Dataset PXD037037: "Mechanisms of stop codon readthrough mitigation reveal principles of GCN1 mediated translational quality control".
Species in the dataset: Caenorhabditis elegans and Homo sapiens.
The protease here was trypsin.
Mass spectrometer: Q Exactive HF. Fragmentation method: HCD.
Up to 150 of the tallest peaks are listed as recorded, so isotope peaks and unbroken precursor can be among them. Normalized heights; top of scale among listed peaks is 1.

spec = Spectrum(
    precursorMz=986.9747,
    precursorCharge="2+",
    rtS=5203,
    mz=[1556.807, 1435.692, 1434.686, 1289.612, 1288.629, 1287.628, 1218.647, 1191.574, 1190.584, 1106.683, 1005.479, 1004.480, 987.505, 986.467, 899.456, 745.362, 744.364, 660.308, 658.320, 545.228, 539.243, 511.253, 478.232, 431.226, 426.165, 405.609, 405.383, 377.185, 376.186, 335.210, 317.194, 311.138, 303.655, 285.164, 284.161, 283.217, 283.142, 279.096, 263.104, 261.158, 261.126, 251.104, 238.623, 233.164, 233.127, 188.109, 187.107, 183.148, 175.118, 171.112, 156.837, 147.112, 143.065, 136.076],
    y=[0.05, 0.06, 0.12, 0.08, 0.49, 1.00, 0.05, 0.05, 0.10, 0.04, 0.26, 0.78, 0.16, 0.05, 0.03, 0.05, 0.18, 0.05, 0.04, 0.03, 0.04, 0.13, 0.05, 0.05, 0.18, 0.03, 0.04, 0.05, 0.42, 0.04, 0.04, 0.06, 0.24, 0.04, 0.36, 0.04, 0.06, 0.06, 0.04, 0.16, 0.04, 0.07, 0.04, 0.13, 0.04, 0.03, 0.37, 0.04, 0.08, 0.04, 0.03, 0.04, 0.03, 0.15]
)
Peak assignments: y1 (175.118); y3 (317.194); y7 (744.364); y9 (1004.480); y10 (1190.584); y11 (1287.628); y12 (1434.686); b2 (261.158); b3 (376.186); b4 (539.243); a2 (233.164); a4 (511.253); internal-DY-CO (251.104); internal-FD (263.104); internal-DY (279.096); internal-YF-CO (283.142); internal-PK(cm) (284.161); internal-YF (311.138); internal-FDY (426.165); internal-FPK(cm) (431.226); imm. Y (136.076); internal-PK(cm) isotope (285.164); b3 isotope (377.185); y7 isotope (745.362); y9 isotope (1005.479); y11 isotope (1288.629); y12 isotope (1435.692)
Proposed peptides:
* LFDYFPK(cm)PYPNSEAAR 0.75